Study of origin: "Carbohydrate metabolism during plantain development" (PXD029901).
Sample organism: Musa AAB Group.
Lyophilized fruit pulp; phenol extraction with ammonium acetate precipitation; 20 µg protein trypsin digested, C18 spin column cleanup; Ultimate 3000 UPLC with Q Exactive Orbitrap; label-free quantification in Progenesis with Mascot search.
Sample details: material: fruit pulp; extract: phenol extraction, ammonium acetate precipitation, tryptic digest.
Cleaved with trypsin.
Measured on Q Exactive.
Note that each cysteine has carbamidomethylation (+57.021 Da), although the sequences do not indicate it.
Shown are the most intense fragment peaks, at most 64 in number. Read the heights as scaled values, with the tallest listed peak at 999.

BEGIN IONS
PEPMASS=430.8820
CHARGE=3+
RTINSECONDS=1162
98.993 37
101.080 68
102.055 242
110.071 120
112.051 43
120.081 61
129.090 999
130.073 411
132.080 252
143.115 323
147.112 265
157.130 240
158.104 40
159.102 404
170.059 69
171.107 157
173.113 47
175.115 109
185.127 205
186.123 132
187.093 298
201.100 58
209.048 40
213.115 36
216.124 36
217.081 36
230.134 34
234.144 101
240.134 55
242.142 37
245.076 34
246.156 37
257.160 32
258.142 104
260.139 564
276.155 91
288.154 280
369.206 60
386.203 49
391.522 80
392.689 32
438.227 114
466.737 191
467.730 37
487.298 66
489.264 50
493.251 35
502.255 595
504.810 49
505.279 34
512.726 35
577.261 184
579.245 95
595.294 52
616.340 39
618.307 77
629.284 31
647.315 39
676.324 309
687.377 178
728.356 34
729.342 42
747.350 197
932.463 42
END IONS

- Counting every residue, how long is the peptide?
  It has 11 residues.

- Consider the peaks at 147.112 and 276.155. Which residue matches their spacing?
  For a gap of 129.043, the match is glutamate (E), with residue mass 129.043.

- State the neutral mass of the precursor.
  The value is 1289.624 Da, the product of (m/z − 1.00728) and 3.

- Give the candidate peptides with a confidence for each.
  TWAGKEENVEK
Confidence: 99%
Not ruled out: none

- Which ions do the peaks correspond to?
  147.112 is y1+ | 276.155 is y2+ | 489.264 is y4+ | 618.307 is y5+ | 747.350 is y6+ | 438.227 is y7++ | 932.463 is y8+ | 466.737 is y8++ | 502.255 is y9++ | 595.294 is y10++ | 258.142 is y2-H2O+ | 729.342 is y6-H2O+ | 493.251 is y9-H2O++ | 260.139 is a2+ | 257.160 is AGK internal | 386.203 is AGKE internal | 102.055 is imm E

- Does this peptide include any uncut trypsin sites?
  Yes; the enzyme missed 1, after K5.

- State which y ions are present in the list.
  y1, y2, y4, y5, y6, y7, y8, y9 and y10.